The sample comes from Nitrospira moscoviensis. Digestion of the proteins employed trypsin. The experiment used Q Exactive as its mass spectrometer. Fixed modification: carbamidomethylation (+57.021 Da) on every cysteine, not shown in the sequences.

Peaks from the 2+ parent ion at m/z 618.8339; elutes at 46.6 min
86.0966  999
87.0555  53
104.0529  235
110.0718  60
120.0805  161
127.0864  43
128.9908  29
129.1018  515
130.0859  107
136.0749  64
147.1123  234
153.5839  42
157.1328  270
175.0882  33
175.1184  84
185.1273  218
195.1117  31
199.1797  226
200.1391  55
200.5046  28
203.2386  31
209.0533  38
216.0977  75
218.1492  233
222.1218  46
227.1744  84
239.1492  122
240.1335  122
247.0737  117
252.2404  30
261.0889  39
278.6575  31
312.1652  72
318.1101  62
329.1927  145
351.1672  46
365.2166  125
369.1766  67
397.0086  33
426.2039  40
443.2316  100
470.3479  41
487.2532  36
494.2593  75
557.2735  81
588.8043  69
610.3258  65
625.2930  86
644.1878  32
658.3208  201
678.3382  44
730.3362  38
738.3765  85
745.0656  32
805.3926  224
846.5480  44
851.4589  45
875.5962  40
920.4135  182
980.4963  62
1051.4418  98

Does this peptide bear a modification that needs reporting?
No reportable modification.

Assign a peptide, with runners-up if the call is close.
1. QKELLMEFAK (99%)

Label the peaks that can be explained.
147.1123  y1 +K
218.1492  y2 +A
365.2166  y3 +F
494.2593  y4 +E
625.2930  y5 +M
738.3765  y6 +L
851.4589  y7 +L
980.4963  y8 +E
129.1018  y1-H2O
130.0859  y1-NH3
200.1391  y2-H2O
239.1492  b2-H2O
240.1335  b2-NH3
369.1766  b3-NH3
610.3258  p-NH3^2
199.1797  int LL-CO
227.1744  int LL
261.0889  int ME
487.2532  int ELLM
86.0966  imm. L/I
104.0529  imm. M
120.0805  imm. F
Probable second peptide in the scan: LAMDFTNNPGR [z=2] - y1 175.1184, b2 185.1273, y3 329.1927, y4 443.2316, y5 557.2735, y6 658.3208, y7 805.3926, y8 920.4135